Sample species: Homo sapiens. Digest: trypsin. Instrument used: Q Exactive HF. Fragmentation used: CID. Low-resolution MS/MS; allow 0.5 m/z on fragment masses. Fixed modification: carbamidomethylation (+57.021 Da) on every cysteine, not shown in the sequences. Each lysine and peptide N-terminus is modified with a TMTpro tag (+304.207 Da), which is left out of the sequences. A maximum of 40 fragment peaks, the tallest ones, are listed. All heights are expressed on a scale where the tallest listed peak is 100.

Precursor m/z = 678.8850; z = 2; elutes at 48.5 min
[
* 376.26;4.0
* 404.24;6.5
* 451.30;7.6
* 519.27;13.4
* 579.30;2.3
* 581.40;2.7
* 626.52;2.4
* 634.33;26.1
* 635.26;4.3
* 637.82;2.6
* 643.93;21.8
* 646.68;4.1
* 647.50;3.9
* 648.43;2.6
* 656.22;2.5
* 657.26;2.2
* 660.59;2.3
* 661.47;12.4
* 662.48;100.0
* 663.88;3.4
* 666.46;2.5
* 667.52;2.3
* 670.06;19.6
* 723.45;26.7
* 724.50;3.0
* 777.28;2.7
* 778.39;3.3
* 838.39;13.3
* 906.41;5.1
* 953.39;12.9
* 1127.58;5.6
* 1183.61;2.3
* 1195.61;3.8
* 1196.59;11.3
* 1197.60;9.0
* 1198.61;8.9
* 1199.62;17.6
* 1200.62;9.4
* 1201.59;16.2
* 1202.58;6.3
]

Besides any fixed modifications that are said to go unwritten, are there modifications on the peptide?
The answer is no.

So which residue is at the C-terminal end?
Lysine, K.

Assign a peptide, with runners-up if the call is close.
VDDGSQK - 0.99

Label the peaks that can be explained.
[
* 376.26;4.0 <a(1)>
* 404.24;6.5 <b(1)>
* 451.30;7.6 <y(1)>
* 519.27;13.4 <b(2)>
* 579.30;2.3 <y(2)>
* 581.40;2.7 <unassigned>
* 626.52;2.4 <unassigned>
* 634.33;26.1 <b(3)>
* 635.26;4.3 <b(3) isotope>
* 637.82;2.6 <unassigned>
* 643.93;21.8 <unassigned>
* 646.68;4.1 <unassigned>
* 647.50;3.9 <unassigned>
* 648.43;2.6 <unassigned>
* 656.22;2.5 <unassigned>
* 657.26;2.2 <unassigned>
* 660.59;2.3 <unassigned>
* 661.47;12.4 <unassigned>
* 662.48;100.0 <unassigned>
* 663.88;3.4 <unassigned>
* 666.46;2.5 <y(3)>
* 667.52;2.3 <unassigned>
* 670.06;19.6 <prec-H2O 2+>
* 723.45;26.7 <y(4)>
* 724.50;3.0 <y(4) isotope>
* 777.28;2.7 <unassigned>
* 778.39;3.3 <b(5)>
* 838.39;13.3 <y(5)>
* 906.41;5.1 <b(6)>
* 953.39;12.9 <y(6)>
* 1127.58;5.6 <unassigned>
* 1183.61;2.3 <unassigned>
* 1195.61;3.8 <unassigned>
* 1196.59;11.3 <unassigned>
* 1197.60;9.0 <unassigned>
* 1198.61;8.9 <unassigned>
* 1199.62;17.6 <unassigned>
* 1200.62;9.4 <unassigned>
* 1201.59;16.2 <unassigned>
* 1202.58;6.3 <unassigned>
]